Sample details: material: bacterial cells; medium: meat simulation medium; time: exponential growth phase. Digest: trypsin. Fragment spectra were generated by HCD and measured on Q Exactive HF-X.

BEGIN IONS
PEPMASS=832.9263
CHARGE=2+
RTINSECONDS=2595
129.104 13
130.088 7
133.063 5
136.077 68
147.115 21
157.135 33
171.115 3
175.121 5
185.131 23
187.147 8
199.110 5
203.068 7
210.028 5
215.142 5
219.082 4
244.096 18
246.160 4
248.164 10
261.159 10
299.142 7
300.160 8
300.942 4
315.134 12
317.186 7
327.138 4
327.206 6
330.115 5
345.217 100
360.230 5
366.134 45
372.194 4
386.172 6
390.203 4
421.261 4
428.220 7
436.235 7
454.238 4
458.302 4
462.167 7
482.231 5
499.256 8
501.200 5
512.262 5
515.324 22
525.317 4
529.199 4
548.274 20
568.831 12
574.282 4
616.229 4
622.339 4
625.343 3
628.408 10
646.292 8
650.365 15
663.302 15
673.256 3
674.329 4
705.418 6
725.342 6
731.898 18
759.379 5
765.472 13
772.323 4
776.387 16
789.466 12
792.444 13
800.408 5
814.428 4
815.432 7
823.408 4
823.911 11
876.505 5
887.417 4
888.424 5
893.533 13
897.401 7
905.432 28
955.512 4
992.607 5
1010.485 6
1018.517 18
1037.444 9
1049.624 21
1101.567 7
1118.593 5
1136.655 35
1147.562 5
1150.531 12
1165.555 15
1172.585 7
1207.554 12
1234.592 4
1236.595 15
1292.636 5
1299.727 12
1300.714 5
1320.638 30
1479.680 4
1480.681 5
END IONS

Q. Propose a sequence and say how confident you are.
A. SDYYSGVQHIGIPTK
ID confidence: high, 99%
Also possible: n/a

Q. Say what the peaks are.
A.
y1-H2O	129.10
y1-NH3	130.09
imm. Y	136.08
y1	147.12
internal-IG	171.12
internal-PT	199.11
b2	203.07
y2	248.16
internal-YY-CO	299.14
internal-YY	327.14
y3-H2O	327.21
y3	345.22
b3	366.13
internal-SGVQ	372.19
internal-HIGI	421.26
internal-QHIG	436.24
y4	458.30
y5	515.32
y10^2+	525.32
b4	529.20
y11^2+	568.83
b5	616.23
y6	628.41
y12^2+	650.37
b6	673.26
y13^2+	731.90
y7	765.47
b7	772.32
y8-NH3	876.51
y8	893.53
y9	992.61
b9	1037.44
y10	1049.62
y11	1136.66
b10	1150.53
b11	1207.55
a12	1292.64
y12	1299.73
b12	1320.64

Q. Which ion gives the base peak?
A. The peak at m/z 345.217 belongs to y3, i.e. the last 3 residues (PTK), charge 1+.

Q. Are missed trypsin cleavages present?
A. No.

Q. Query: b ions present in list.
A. b2, b3, b4, b5, b6, b7, b9, b10, b11 and b12.

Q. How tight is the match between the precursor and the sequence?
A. The computed m/z is 832.9176; the error is therefore +10.5 ppm.